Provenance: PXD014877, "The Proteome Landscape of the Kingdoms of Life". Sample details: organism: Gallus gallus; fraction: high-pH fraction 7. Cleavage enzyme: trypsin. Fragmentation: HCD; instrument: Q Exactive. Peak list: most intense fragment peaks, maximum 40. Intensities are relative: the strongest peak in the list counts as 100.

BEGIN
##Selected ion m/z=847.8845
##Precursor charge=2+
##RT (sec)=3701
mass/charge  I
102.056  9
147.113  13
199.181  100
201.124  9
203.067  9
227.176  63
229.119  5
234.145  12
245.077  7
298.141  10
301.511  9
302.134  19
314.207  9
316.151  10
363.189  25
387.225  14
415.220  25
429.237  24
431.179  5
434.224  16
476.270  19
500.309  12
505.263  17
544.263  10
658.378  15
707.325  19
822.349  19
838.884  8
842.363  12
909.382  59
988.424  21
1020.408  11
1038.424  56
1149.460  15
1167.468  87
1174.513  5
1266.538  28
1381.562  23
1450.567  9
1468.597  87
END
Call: ILSDVEESDSDAASEK
Confidence in the match: 0.99
Error: +0.8 ppm
Share of listed intensity explained: 84%
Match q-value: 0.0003
From protein: Interacts with SUPT6H, CTD assembly factor 1 (IWS1, E1BRQ9)
Protein positions: 282-297
Precursor neutral mass: 1693.754 Da
Stretches of unproven order: S10-D11, S14-E15
Peak annotations: 102.056 (immonium E), 147.113 (y1), 199.181 (a2), 201.124 (int. LS), 203.067 (int. SD), 227.176 (b2), 229.119 (int. VE), 298.141 (int. LSD-H2O), 302.134 (int. SDV), 314.207 (b3), 316.151 (int. LSD), 363.189 (y3), 415.220 (int. LSDV), 429.237 (b4), 431.179 (int. SDVE), 434.224 (y4), 505.263 (y5), 707.325 (y7), 822.349 (y8), 838.884 (p-H2O²⁺), 909.382 (y9), 1020.408 (y10-H2O), 1038.424 (y10), 1149.460 (y11-H2O), 1167.468 (y11), 1266.538 (y12), 1381.562 (y13), 1468.597 (y14)